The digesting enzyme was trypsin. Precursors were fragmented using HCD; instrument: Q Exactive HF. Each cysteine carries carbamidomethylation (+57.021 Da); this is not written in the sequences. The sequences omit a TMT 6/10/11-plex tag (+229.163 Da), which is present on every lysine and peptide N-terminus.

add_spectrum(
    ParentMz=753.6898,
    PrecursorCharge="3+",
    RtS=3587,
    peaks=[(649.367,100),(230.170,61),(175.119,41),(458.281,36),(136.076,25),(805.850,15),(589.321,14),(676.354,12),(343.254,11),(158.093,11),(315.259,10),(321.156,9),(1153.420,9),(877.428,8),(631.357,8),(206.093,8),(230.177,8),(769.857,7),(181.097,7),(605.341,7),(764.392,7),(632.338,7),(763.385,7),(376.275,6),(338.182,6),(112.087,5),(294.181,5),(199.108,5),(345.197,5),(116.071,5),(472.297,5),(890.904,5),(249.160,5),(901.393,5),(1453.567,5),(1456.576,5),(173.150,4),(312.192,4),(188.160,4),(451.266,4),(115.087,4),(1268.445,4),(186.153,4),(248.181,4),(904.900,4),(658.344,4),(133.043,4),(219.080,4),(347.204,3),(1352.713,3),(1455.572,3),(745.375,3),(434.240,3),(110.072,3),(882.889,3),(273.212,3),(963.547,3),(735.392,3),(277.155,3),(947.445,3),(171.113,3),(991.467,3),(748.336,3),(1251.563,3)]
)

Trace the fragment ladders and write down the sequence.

With m/z 753.6898 and charge 3+, the precursor has a neutral mass of 2258.048 Da.

y ions in order from the C-terminus, measured from water plus a proton (19.018):
y1 175.119: +156.101 = R
y2 338.182: +163.063 = Y
y3 451.266: +113.084 = L/I
y5 649.367: +198.101 = a gap that may be P + T (this step gives no order)
y6 764.392: +115.025 = D
Subtracting the last y ion from MH+: 1494.66 = a gap (residues unknown)

b ions read from the N-terminal end; the starting point is a proton (1.007):
b1 343.254: +342.247 = L/I with the terminal +229.16
b2 458.281: +115.027 = D
b3 589.321: +131.040 = M
b4 676.354: +87.033 = S
b5 763.385: +87.031 = S
b6 877.428: +114.043 = N
b7 991.467: +114.039 = N

Joining the ladders at b 991.467 and y 764.392: 504.20 = a gap (residues unknown)

Partial sequence: LDMSSNN{504.20}D{198.101}LYR. L stands for leucine or isoleucine, which have the same mass.

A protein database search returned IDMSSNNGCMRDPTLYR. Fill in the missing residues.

504.20 Da is GC(cam)MR, whose residues add up to 504.194.
198.101 Da is PT, whose residues add up to 198.100.
Total: 2258.044 Da calculated, 2258.048 Da from the precursor.

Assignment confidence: firm, 99%
Fragment annotation:
y5 649.367
whole tag 230.170
y1 175.119
b2 458.281
immonium Y 136.076
b12^2 805.850
b3 589.321
b4 676.354
b1 343.254
y1-NH3 158.093
a1 315.259
y2-NH3 321.156
b6 877.428
y5-H2O 631.357
int(PT-H2O) 181.097
y6 764.392
y5-NH3 632.338
b5 763.385
y2 338.182
immonium R-NH3 112.087
int(PTL-H2O) 294.181
int(PT) 199.108
int(LY-CO) 249.160
y15^2 901.393
int(PTL) 312.192
y3 451.266
b14^2 904.900
b4-H2O 658.344
immonium C(cam) 133.043
int(MS) 219.080
b5-H2O 745.375
y3-NH3 434.240
a5 735.392
int(LY) 277.155
int(PT-CO) 171.113
b7 991.467
b11^2 748.336
y10-NH3 1251.563